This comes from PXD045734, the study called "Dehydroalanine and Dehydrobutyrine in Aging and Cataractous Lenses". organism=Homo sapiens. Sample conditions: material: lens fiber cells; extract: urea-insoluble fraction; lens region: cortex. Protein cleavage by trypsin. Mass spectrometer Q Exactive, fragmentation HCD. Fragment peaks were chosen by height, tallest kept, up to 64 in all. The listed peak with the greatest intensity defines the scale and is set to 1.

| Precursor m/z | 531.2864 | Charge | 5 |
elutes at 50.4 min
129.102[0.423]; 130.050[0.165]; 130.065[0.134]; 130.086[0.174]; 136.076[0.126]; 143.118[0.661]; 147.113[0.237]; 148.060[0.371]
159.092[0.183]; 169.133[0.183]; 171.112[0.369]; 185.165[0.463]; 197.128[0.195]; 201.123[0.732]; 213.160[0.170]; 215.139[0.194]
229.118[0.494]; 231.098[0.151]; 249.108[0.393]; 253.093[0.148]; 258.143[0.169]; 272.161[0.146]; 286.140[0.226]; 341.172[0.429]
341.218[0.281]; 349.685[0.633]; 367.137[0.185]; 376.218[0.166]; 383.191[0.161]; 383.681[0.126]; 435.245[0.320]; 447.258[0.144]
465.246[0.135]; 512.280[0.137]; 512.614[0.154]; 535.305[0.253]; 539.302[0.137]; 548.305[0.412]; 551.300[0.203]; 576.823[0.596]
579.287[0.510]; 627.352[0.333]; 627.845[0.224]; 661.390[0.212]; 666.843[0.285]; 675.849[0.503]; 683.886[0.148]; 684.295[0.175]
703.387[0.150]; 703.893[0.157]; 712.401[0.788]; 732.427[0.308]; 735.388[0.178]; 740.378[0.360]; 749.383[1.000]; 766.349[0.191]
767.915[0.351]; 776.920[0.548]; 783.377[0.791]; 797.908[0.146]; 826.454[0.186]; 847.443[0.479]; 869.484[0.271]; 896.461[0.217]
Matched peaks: no assignments
Top hit: unknown
Precursor neutral mass: 2651.396 Da